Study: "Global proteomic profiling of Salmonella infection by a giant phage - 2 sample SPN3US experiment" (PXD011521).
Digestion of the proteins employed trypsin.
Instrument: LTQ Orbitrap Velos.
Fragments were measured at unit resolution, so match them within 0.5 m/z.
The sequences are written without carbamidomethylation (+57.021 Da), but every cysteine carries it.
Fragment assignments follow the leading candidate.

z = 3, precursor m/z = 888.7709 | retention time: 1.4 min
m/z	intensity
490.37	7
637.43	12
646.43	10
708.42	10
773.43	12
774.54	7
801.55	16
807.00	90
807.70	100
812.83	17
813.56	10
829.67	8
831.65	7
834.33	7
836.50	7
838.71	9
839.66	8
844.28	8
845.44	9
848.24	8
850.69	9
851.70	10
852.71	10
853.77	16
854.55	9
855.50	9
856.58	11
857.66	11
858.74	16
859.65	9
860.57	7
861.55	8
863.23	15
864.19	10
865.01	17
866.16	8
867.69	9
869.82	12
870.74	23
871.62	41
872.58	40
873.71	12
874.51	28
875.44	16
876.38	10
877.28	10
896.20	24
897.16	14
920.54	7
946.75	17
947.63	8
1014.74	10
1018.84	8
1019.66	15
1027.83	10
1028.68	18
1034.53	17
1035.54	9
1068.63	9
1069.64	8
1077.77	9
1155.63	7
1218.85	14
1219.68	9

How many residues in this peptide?
The peptide has 23 residues.

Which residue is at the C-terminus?
K (lysine).

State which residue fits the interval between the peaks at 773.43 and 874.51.
The spacing of 101.08 matches threonine (T), whose residue mass is 101.05.

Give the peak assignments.
y4 at 490.37; y5 at 637.43; b12-H2O 2+ at 646.43; y6 at 708.42; b7 at 773.43; b7 M+1 at 774.54; b15-H2O 2+ at 807.00; y7 at 871.62; b8 at 874.51; b8 M+1 at 875.44; y15 2+ at 896.20; y16 2+ at 946.75; b18 2+ at 1014.74; y8 at 1034.53; y8 M+1 at 1035.54; b10 at 1068.63; y18 2+ at 1077.77; y21 2+ at 1218.85

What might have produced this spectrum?
1. DIPGQVYTPPQLGTYYYAFNTQK (0.99)

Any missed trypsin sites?
Missed cleavages: none.

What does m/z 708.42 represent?
The peak at m/z 708.42 is assigned to y6, which represents the last 6 residues (AFNTQK), charge 1+.

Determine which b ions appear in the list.
b7, b8, b10 and b18.